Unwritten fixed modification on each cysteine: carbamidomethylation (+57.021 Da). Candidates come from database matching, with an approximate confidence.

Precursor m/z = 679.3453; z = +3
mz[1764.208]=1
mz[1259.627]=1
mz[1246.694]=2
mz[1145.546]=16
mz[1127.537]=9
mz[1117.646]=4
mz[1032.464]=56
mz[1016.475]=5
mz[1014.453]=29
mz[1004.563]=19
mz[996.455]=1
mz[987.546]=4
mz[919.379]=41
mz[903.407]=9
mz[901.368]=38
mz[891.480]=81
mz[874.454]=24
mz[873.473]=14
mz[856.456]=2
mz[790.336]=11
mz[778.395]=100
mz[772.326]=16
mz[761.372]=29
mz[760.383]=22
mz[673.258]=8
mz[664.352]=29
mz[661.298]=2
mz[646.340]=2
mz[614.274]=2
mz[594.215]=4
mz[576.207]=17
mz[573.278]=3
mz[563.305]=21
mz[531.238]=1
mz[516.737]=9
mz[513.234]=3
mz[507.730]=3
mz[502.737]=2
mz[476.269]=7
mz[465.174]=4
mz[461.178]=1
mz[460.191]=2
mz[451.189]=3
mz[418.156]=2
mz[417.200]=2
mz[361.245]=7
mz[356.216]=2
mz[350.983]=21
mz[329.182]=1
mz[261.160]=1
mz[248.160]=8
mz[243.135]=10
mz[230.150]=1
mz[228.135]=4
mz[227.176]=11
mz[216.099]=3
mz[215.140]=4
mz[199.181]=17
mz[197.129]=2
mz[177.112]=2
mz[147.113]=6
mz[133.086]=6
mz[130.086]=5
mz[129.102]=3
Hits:
  EPDHDPVEIILNTSDLTK, probability 99%
Precursor mass error: +1.5 ppm; Species: Homo sapiens; Measured neutral mass: 2035.014 Da
Fragment assignments:
mz[1764.208]=1 <n/a>
mz[1259.627]=1 <n/a>
mz[1246.694]=2 <y11>
mz[1145.546]=16 <b10>
mz[1127.537]=9 <b10-H2O>
mz[1117.646]=4 <y10>
mz[1032.464]=56 <b9>
mz[1016.475]=5 <n/a>
mz[1014.453]=29 <b9-H2O>
mz[1004.563]=19 <y9>
mz[996.455]=1 <n/a>
mz[987.546]=4 <y9-NH3>
mz[919.379]=41 <b8>
mz[903.407]=9 <n/a>
mz[901.368]=38 <b8-H2O>
mz[891.480]=81 <y8>
mz[874.454]=24 <y8-NH3>
mz[873.473]=14 <y8-H2O>
mz[856.456]=2 <n/a>
mz[790.336]=11 <b7>
mz[778.395]=100 <y7>
mz[772.326]=16 <b7-H2O>
mz[761.372]=29 <y7-NH3>
mz[760.383]=22 <y7-H2O>
mz[673.258]=8 <b6-H2O>
mz[664.352]=29 <y6>
mz[661.298]=2 <internal PDHDPV>
mz[646.340]=2 <y6-H2O>
mz[614.274]=2 <n/a>
mz[594.215]=4 <b5>
mz[576.207]=17 <b5-H2O>
mz[573.278]=3 <b10^2>
mz[563.305]=21 <y5>
mz[531.238]=1 <n/a>
mz[516.737]=9 <b9^2>
mz[513.234]=3 <n/a>
mz[507.730]=3 <b9-H2O^2>
mz[502.737]=2 <n/a>
mz[476.269]=7 <y4>
mz[465.174]=4 <internal PDHD>
mz[461.178]=1 <b4-H2O>
mz[460.191]=2 <b8^2>
mz[451.189]=3 <b8-H2O^2>
mz[418.156]=2 <internal NTSD>
mz[417.200]=2 <internal TSDL>
mz[361.245]=7 <y3>
mz[356.216]=2 <internal EII>
mz[350.983]=21 <n/a>
mz[329.182]=1 <internal LNT>
mz[261.160]=1 <n/a>
mz[248.160]=8 <y2>
mz[243.135]=10 <internal EI>
mz[230.150]=1 <y2-H2O>
mz[228.135]=4 <internal LN>
mz[227.176]=11 <internal II>
mz[216.099]=3 <internal NT>
mz[215.140]=4 <internal LT>
mz[199.181]=17 <internal II-CO>
mz[197.129]=2 <internal PV>
mz[177.112]=2 <n/a>
mz[147.113]=6 <y1>
mz[133.086]=6 <n/a>
mz[130.086]=5 <y1-NH3>
mz[129.102]=3 <y1-H2O>

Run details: The sample derives from Homo sapiens. Fragmentation | HCD.